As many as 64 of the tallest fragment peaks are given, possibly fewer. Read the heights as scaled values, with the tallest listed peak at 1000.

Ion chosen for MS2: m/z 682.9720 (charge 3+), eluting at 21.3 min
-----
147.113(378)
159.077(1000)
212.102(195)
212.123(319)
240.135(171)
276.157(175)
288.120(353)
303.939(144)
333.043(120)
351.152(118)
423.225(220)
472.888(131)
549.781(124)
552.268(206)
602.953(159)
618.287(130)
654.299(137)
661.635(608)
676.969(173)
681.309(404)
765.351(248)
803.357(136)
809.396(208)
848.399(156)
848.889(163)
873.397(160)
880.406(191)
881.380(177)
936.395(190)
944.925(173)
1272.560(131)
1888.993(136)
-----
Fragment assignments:
- y1, 147.113
- b2, 159.077
- y2, 276.157
- b3, 288.120
- y3, 423.225
- y4, 552.268
- precursor-CH4SO³⁺, 661.635
- precursor-H2O³⁺, 676.969
- y5, 681.309
- y12²⁺, 765.351
- y6, 809.396
- y14-CH4SO²⁺, 848.399
- y14²⁺, 880.406
- y15²⁺, 944.925
- y10, 1272.560
Candidate: SAETEKEM(ox)ANMKEEFEK
Certainty: tentative
Close rivals: SAETEKEMANM(ox)KEEFEK (doubtful)
These differ only in where the modification sits.
Source protein: Myosin-1 (Myh1, Q5SX40) | Organism: Mus musculus

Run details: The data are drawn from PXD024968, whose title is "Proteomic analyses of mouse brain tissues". The analysed material came from Mus musculus. Digest: trypsin. MS instrument: Q Exactive HF | fragmentation: HCD.